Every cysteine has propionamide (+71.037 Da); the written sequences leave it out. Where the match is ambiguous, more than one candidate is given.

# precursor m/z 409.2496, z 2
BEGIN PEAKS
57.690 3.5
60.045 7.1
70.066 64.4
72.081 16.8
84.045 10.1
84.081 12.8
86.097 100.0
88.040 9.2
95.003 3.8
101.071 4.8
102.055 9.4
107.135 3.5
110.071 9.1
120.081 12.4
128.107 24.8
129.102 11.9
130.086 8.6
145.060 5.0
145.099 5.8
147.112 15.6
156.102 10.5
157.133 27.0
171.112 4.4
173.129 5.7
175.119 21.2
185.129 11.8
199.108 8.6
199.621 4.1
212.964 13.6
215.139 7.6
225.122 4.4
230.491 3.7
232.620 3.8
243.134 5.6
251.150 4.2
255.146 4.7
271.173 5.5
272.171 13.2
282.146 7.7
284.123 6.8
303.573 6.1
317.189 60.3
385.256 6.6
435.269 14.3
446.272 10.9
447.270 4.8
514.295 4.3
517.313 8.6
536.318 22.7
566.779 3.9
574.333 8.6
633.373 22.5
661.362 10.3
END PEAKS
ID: LAPTFLR 0.85
Mods: none
Monoisotopic mass: 816.4858 Da
Precursor error: -1.4 ppm
Protein's organism: Bos taurus
Neutral mass: 816.485 Da
Order not shown by the fragments: L1-A2, F5-L6
Interpreted peaks: y1 175.119, y3 435.269, y4 536.318, y5 633.373, y5 2+ 317.189, b2 185.129, y2-NH3 271.173, a2 157.133, int PT-CO 171.112, int PT 199.108, immonium P 70.066, immonium L/I 86.097, immonium F 120.081

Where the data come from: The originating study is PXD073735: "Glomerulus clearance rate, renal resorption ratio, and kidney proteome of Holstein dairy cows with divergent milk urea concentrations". Taxonomy: Bos taurus. Recorded for this sample: strain: German Holstein; material: kidney cortex and medulla; medium: total mixed ration, 15% crude protein. The enzyme used for digestion was trypsin. Note that the instrument was Q Exactive HF.